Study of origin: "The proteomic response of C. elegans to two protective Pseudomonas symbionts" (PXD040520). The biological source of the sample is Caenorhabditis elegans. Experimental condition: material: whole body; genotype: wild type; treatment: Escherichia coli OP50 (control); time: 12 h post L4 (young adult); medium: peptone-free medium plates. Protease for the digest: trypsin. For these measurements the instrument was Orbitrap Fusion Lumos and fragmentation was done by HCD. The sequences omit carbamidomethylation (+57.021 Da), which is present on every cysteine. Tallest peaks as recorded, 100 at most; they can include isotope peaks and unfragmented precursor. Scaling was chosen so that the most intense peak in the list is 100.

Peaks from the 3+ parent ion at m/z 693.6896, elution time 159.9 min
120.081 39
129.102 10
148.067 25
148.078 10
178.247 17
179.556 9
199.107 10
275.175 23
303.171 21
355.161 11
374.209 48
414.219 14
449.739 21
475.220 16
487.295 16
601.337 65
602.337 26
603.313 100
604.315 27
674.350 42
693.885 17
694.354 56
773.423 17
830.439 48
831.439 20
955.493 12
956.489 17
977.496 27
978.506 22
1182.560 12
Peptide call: (+26)-LYAINPEAGFFGVAPGTSNK, fairly high
Modifications: an acetaldehyde adduct on the N-terminus
Precursor mass error: -0.2 ppm
Bonds covered: 9 of 19
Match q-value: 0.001
From protein: Phosphoenolpyruvate carboxykinase [GTP] (pck-2, O02286)
Protein positions: 354-373
Organism: Caenorhabditis elegans
Residues the ladder does not order: L1-Y2, P6-G9, P15-K20
Ion assignments:
603.313,y6
674.350,y7
773.423,y8
830.439,y9
303.171,b2
374.209,b3
487.295,b4
601.337,b5
955.493,b9
129.102,y1-H2O
275.175,a2
355.161,int(PEAG)
120.081,imm F
602.337,b5 M+1
604.315,y6 M+1
831.439,y9 M+1